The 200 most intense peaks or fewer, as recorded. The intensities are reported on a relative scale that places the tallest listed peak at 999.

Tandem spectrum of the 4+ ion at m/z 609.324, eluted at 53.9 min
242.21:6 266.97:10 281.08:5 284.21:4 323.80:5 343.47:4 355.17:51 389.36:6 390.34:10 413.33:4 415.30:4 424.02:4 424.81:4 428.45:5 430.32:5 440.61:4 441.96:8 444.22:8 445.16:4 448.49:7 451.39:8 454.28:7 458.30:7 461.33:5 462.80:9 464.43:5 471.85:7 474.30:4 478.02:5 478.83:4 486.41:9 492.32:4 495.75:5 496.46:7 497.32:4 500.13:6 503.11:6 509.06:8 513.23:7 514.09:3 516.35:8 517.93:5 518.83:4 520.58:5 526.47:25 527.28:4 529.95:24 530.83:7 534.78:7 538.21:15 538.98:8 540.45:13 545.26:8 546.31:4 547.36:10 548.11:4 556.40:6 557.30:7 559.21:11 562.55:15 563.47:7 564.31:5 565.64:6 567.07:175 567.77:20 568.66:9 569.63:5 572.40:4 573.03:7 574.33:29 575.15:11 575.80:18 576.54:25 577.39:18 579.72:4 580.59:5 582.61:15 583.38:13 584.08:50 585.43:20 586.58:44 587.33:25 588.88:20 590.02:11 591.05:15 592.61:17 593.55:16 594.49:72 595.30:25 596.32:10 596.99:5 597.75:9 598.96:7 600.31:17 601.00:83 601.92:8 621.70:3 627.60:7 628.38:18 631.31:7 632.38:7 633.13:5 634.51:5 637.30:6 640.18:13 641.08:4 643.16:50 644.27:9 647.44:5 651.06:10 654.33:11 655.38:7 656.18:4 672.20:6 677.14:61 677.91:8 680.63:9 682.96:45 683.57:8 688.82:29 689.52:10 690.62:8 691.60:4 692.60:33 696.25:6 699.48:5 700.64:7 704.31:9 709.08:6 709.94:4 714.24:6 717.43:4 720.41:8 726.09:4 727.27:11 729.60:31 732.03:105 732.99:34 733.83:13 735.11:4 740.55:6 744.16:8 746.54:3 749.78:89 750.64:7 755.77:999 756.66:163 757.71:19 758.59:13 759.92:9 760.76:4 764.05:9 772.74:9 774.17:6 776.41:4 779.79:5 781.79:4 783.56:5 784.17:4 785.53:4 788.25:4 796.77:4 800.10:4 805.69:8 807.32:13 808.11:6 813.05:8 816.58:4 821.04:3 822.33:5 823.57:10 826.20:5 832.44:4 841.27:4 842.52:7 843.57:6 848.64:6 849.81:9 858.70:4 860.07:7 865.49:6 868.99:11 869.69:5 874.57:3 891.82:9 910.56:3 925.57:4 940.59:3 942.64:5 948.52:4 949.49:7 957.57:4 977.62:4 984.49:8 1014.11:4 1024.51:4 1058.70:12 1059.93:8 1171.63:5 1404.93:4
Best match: GLAM[Oxidation]QHPATQVLIGTDSITSLHK
P(correct): 99%
Formula: C105H176N30O34S | Calculated monoisotopic mass: 2433.2686 Da | Backbone bonds with an ion: 9 of 22 | From protein: E3 ubiquitin-protein ligase UBR4 (Ubr4, A2AN08) | Taxon: Mus musculus | Measured neutral mass: 2433.267 Da
Ion assignments: [(526.47, "b10++"), (529.95, "y10++"), (567.07, "b11-H2O++"), (585.43, "y5"), (586.58, "y11++"), (594.49, "y17+++"), (643.16, "y12++"), (682.96, "y19+++"), (688.82, "b13++"), (692.60, "y13++"), (732.03, "y20+++"), (749.78, "y21-H2O+++ or y21-NH3+++"), (755.77, "y21+++")]

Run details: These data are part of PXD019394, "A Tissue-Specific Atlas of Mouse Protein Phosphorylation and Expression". Taxon: Mus musculus. The digest was prepared with trypsin. Fragmentation by CID; spectra measured on LTQ Orbitrap. Expect fragment mass errors of up to 0.5 m/z.